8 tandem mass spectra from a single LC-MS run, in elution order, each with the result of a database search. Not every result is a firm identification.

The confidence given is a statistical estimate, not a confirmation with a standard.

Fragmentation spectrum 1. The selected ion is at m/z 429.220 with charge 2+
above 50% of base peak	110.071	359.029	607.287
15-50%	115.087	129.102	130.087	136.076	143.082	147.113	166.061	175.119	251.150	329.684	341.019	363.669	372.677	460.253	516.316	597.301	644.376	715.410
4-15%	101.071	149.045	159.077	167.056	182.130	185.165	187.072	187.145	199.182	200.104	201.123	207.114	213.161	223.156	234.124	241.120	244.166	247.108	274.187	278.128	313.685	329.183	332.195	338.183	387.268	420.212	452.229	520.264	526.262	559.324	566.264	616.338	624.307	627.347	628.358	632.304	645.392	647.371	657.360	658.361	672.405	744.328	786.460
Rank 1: not identified
Neutral mass: 856.425 Da

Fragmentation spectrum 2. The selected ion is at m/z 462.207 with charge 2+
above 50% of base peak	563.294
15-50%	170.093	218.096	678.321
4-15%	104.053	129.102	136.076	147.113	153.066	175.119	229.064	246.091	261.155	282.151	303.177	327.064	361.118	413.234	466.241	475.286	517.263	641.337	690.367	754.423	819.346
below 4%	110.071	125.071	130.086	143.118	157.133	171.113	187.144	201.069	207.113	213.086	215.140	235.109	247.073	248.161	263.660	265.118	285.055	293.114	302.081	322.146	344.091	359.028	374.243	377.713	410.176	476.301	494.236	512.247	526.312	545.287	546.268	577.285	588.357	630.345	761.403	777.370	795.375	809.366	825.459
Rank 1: no peptide assigned
Neutral mass: 922.399 Da

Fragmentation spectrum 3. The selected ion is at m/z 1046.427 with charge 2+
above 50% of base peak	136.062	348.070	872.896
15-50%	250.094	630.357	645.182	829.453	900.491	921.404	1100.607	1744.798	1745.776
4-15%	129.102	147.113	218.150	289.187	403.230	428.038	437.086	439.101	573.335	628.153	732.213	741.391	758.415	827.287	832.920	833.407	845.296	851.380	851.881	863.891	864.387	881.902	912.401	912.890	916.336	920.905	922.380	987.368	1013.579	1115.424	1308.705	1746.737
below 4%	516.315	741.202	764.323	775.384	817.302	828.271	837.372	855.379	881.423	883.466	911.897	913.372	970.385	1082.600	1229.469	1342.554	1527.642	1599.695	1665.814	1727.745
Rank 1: TDESNDWYSQEAATFGDR
Reliability: possible, 60%
Not ruled out: none of these [possible, 40%]
Neutral mass: 2090.839 Da
Marked peaks: y(13)-H2O++ at 764.323; y(13)-H2O at 1527.642; y(15) at 1746.737

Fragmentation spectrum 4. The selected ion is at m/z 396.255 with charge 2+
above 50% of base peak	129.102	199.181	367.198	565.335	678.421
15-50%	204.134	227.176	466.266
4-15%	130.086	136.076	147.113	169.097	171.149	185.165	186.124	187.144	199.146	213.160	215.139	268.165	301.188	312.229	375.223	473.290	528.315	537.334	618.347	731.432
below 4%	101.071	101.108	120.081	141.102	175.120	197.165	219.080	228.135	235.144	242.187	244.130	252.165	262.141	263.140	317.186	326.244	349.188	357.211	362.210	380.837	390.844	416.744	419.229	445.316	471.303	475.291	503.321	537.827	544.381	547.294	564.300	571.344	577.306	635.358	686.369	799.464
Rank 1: ILVVYGK
Reliability: confident, 98%
Matched intensity: 81% | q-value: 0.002 | Species: Cellulophaga lytica | Neutral mass: 790.495 Da
Marked peaks: imm. K at 101.108; y(1)-H2O at 129.102; y(1)-NH3 at 130.086; imm. Y at 136.076; y(1) at 147.113; internal VV-CO at 171.149; internal LV-CO at 185.165; y(2)-H2O at 186.124; internal VV at 199.146; a(2) at 199.181; y(2) at 204.134; internal LV at 213.160; b(2) at 227.176; internal VY-CO at 235.144; internal VY at 263.140; internal LVV at 312.229; b(3) at 326.244; y(3)-H2O at 349.188; internal VVY at 362.210; y(3) at 367.198; internal VVYG at 419.229; y(4) at 466.266; internal LVVY at 475.291; y(5) at 565.335; y(6) at 678.421

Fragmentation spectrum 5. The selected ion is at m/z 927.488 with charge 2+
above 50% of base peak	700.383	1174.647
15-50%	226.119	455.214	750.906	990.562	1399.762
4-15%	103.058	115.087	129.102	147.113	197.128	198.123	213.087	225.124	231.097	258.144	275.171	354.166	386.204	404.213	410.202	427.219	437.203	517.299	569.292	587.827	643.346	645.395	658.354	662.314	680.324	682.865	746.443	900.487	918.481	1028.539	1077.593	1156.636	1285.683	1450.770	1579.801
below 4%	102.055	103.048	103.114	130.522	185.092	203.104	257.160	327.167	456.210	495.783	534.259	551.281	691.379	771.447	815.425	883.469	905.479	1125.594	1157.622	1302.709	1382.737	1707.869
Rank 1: no confident match
Neutral mass: 1852.961 Da

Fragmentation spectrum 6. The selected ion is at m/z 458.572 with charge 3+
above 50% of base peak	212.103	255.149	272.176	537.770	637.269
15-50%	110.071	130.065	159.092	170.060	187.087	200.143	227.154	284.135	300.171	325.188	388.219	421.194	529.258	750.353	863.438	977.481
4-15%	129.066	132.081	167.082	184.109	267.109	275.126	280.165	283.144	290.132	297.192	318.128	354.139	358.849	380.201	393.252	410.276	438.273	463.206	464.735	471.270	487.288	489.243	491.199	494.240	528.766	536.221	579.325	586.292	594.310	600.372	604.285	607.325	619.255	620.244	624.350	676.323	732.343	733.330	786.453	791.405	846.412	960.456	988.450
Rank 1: unassigned
Neutral mass: 1372.694 Da

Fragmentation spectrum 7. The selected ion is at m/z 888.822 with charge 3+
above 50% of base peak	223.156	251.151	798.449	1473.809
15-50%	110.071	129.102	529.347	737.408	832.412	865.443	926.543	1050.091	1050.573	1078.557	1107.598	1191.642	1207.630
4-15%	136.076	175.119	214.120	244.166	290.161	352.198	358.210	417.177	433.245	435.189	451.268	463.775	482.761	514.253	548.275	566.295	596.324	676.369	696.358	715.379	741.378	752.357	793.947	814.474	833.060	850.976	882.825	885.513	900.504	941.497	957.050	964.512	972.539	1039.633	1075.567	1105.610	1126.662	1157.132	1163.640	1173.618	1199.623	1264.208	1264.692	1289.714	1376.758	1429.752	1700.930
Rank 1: no confident match
Neutral mass: 2663.444 Da
Seems to contain ions of: HITVNGELVNIPSYSLKPGDVVGVR (3+), giving y(1) at 175.119; b(2) at 251.151; b(3) at 352.198; b(4) at 451.268; y(5) at 529.347; y(8) at 798.449; y(9) at 926.543; y(10) at 1039.633; y(11) at 1126.662; y(12) at 1289.714; y(13) at 1376.758; y(14) at 1473.809; y(16) at 1700.930

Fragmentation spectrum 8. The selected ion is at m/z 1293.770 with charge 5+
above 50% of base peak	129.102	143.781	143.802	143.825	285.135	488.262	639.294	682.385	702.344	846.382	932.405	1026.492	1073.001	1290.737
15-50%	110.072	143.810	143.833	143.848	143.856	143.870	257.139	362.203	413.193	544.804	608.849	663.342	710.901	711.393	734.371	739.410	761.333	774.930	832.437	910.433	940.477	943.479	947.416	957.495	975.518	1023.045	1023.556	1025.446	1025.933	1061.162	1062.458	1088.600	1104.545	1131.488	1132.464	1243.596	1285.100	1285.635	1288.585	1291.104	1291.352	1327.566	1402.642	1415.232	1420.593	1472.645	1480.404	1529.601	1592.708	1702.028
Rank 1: unassigned
Neutral mass: 6463.814 Da

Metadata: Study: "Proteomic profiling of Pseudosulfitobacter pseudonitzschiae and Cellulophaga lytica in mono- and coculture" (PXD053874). Species listed for the study: Cellulophaga lytica and Pseudosulfitobacter pseudonitzschiae. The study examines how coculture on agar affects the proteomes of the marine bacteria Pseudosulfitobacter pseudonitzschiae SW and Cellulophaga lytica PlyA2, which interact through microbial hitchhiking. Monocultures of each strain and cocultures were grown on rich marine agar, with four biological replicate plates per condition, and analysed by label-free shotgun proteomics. Sample details: material: cells from agar colonies; medium: RMAR agar (1.2% agar). The digesting enzyme was trypsin. Data were collected with HCD fragmentation on Orbitrap Exploris 480.